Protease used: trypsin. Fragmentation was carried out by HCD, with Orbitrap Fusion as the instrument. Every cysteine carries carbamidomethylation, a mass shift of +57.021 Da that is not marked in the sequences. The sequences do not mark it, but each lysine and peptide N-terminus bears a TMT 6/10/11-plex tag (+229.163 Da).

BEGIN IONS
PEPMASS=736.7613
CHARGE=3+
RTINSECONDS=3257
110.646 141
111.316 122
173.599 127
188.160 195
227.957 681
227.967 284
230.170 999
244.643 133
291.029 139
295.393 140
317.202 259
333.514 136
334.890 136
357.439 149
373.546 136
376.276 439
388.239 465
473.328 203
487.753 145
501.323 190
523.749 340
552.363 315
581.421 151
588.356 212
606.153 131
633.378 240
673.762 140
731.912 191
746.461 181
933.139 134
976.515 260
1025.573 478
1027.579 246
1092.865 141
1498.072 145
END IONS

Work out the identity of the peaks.
376.276 y1 +K; 633.378 y3 +QE; 746.461 y4 +L; 552.363 y5++ +K; 317.202 b1 +S; 388.239 b2 +A; 501.323 b3 +I; 588.356 b4 +S; 976.515 b8; 731.912 b10++ +EK; 473.328 a3; 230.170 tag ion

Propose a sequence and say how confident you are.
SAISATTDEKLQEK
Match probability: 99%

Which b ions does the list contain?
b1, b2, b3, b4, b8 and b10.

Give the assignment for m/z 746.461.
Assignment for m/z 746.461: y4, i.e. the last 4 residues (LQEK), charge 1+.